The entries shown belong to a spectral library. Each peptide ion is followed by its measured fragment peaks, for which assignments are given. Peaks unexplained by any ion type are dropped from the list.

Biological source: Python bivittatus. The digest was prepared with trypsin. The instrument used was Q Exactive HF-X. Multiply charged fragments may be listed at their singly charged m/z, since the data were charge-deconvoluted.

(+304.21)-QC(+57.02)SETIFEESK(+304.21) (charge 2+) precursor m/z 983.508
• 305.214|532 intact tag
• 405.278|212 a1+
• 433.273|1000 b1+
• 451.320|649 y1+
• 538.353|879 y2+
• 565.308|113 a2+
• 593.304|357 b2+
• 649.384|89 y3-H2O+
• 652.341|74 a3+
• 667.395|614 y3+
• 680.336|191 b3+
• 781.382|149 a4+
• 796.437|514 y4+
• 809.379|669 b4+
• 882.430|110 a5+
• 892.417|102 b5-H2O+
• 893.418|108 b5-H2O+ isotope
• 910.425|971 b5+
• 943.506|544 y5+
• 944.509|648 y5+ isotope
• 995.514|85 a6+
• 1005.499|309 b6-H2O+
• 1023.510|948 b6+
• 1056.591|357 y6+
• 1142.581|67 a7+
• 1152.569|99 b7-H2O+
• 1157.638|465 y7+
• 1170.578|622 b7+
• 1286.679|131 y8+
• 1373.712|218 y9+
• 1516.706|268 y10-NH3+
• 1533.739|468 y10+
Match confidence: 99%

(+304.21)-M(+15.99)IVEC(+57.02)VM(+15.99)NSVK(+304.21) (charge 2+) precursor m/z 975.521
• 305.214|292 intact tag
• 451.320|1000 y1+
• 452.250|234 b1+
• 501.336|197 b2-CH4SO+
• 550.389|207 y2+
• 565.335|157 b2+
• 600.405|188 b3-CH4SO+
• 637.422|193 y3+
• 664.401|176 b3+
• 729.446|173 b4-CH4SO+
• 751.464|226 y4+
• 793.446|152 b4+
• 834.501|273 y5-CH4SO+
• 889.476|90 b5-CH4SO+
• 898.503|83 y5+
• 933.569|111 y6-CH4SO+
• 988.545|75 b6-CH4SO+
• 1024.549|128 a6+
• 1052.548|119 b6+
• 1093.603|103 y7-CH4SO+
• 1222.642|159 y8-CH4SO+
• 1249.627|70 b8-CH4SO+
• 1336.662|80 b9-CH4SO+
Match confidence: 99%

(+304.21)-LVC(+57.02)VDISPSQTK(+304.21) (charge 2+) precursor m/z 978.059
• 305.214|211 intact tag
• 390.303|148 a1+
• 418.298|510 b1+
• 451.320|307 y1+
• 489.372|30 a2+
• 517.367|315 b2+
• 552.368|179 y2+
• 649.404|31 a3+
• 663.400|29 y3-NH3+
• 677.397|191 b3+
• 680.428|67 y3+
• 748.471|41 a4+
• 776.467|140 b4+
• 846.502|29 y5-H2O+
• 864.511|641 y5+
• 891.493|542 b5+
• 933.528|28 y6-H2O+
• 951.543|365 y6+
• 1004.576|238 b6+
• 1046.614|22 y7-H2O+
• 1064.627|206 y7+
• 1073.599|53 b7-H2O+
• 1091.609|281 b7+
• 1179.653|155 y8+
• 1278.722|63 y9+
• 1403.753|40 b10+
• 1438.753|125 y10+
• 1504.795|25 b11+
• 1537.822|91 y11+
• 1955.114|1000 parent+
Match confidence: 99%